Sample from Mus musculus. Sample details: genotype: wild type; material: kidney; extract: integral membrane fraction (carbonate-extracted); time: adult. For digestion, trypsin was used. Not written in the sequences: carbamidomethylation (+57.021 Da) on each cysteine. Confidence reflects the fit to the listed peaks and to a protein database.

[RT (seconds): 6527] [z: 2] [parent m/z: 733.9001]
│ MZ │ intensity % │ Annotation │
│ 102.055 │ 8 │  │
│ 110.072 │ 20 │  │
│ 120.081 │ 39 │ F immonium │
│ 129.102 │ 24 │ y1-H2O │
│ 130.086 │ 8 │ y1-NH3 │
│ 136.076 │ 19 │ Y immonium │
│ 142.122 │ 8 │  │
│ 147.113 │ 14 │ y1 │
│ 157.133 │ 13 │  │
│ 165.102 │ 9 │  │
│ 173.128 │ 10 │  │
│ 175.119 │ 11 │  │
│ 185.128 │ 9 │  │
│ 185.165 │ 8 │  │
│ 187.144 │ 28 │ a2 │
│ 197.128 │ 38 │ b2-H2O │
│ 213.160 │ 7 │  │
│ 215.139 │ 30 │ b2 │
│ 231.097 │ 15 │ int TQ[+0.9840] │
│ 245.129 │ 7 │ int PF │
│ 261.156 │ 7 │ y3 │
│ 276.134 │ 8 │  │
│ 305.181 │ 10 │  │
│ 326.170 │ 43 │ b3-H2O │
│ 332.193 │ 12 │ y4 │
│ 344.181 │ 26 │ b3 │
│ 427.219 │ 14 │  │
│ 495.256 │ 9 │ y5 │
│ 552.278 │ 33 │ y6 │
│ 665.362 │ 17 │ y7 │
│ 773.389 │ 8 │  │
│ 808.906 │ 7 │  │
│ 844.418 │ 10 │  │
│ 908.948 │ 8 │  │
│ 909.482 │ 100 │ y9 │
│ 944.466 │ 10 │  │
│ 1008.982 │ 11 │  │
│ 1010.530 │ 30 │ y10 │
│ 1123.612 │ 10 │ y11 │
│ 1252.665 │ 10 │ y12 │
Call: ITQ[+0.9840]LTPFIGYAGGK, 0.99
Modifications: deamidation on Q3 | Formula: C69H107N15O20 | Monoisotopic mass: 1465.7817 Da | Precursor error: +2.7 ppm | Explained intensity: 73% | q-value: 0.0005 | Source protein: Long-chain fatty acid transport protein 2 (Slc27a2, O35488) | Protein positions: 429-442 | Species: Mus musculus | Stretches of unproven order: I1-T2, P6-F7